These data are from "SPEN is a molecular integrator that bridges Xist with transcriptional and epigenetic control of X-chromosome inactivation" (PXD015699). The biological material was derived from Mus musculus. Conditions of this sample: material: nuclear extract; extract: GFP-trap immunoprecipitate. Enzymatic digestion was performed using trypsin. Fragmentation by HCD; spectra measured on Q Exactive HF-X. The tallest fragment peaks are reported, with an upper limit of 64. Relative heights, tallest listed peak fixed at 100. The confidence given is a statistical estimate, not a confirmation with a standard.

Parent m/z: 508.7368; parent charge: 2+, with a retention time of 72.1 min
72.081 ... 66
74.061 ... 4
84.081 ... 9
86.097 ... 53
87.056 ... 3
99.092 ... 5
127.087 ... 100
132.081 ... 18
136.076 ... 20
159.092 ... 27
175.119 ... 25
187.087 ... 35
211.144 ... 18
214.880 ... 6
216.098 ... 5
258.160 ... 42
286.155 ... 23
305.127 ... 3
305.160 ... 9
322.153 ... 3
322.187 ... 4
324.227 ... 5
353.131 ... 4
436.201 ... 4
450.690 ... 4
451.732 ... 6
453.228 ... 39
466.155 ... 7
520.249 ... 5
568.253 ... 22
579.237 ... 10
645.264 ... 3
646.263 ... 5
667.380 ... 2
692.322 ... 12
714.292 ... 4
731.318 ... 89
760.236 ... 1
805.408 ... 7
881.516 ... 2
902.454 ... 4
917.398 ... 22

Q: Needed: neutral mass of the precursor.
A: 1015.459 Da, which is the difference m/z − 1.00728 multiplied by 2.

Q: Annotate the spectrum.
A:
175.119	y1 +R
322.187	y2 +F
453.228	y3 +M
568.253	y4 +D
731.318	y5 +Y
917.398	y6 +W
286.155	b2 +VW
305.160	y2-NH3
436.201	y3-NH3
714.292	y5-NH3
450.690	y6-NH3(2+)
258.160	a2
72.081	imm(V)
136.076	imm(Y)
159.092	imm(W)

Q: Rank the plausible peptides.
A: {"VWYDMFR": "99%"}

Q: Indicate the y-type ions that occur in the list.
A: y1, y2, y3, y4, y5 and y6.

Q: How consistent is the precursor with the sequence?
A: m/z (calc) = 508.7366; error = +0.5 ppm.

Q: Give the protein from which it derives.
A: Zinc finger matrin-type protein 5 (Zmat5, Q9CQR5), residues 36 to 42.